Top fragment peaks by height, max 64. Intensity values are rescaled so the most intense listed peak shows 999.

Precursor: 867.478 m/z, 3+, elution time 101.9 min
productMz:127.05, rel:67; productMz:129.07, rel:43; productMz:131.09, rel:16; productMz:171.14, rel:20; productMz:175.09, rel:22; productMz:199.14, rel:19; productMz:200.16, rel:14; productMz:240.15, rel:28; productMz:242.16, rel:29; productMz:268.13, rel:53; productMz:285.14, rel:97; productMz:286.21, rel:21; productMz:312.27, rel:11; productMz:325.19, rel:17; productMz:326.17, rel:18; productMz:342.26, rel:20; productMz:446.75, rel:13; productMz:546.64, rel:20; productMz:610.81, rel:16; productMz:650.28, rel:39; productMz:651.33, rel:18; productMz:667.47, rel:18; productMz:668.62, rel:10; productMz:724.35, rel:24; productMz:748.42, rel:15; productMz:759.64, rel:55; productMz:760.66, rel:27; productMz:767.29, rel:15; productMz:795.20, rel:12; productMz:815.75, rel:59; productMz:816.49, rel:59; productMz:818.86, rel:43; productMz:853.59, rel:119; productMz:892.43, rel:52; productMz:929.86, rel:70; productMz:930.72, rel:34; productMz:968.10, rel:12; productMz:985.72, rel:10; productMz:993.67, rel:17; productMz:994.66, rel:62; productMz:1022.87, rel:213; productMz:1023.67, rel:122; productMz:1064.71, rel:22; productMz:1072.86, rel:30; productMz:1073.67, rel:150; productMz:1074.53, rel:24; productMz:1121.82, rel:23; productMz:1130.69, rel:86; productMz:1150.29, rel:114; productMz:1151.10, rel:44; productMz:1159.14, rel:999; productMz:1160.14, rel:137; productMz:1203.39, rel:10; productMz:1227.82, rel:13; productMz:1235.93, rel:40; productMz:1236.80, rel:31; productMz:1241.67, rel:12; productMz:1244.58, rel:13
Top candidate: LK[Carbamyl]GNTGENLLALLEGRLDNVVYR (good)
Mods: carbamylation on K2
Intensity explained: 17%
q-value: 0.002
Residues whose order the peaks leave open: L1-K2, N4-T5, G6-E7, N8-L10, A11-D18, N19-Y22
Peak assignments: [(175.09, "y1+"), (650.28, "y5+"), (759.64, "y13++"), (929.86, "y16++"), (1022.87, "y18++"), (285.14, "b2+"), (342.26, "b3+"), (268.13, "b2-NH3+"), (651.33, "y5+ 13C")]

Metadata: Proteolytic enzyme: trypsin. Mass spectrometer: Orbitrap Fusion. Fragmentation method: HCD. Expect fragment mass errors of up to 0.5 m/z.